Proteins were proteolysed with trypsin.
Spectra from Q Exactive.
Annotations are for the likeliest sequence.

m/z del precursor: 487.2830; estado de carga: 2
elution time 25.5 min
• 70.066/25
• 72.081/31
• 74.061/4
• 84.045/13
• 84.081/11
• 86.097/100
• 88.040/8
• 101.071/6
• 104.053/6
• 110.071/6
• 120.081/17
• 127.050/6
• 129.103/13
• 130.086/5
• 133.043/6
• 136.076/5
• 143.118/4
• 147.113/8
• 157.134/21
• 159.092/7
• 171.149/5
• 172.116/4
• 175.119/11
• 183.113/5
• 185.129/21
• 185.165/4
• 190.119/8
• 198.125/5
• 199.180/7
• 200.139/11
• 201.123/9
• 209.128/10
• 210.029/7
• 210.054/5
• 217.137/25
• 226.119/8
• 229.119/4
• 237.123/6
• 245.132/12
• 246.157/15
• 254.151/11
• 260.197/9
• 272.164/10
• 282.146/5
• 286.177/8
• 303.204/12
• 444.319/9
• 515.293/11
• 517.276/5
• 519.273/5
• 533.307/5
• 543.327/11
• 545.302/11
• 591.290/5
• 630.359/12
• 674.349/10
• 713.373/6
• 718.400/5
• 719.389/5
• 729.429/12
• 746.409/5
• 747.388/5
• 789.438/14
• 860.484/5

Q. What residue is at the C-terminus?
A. That is lysine (K).

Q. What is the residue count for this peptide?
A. 9 amino acid residues.

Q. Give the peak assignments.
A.
147.11 y1
260.20 y2
718.40 y6
789.44 y7
185.13 b2
129.10 y1-H2O
130.09 y1-NH3
157.13 a2
72.08 V immonium
74.06 T immonium
84.05 E-H2O immonium
84.08 K-NH3 immonium
86.10 L/I immonium

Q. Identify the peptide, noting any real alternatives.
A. LAATVEEIK, probability 98%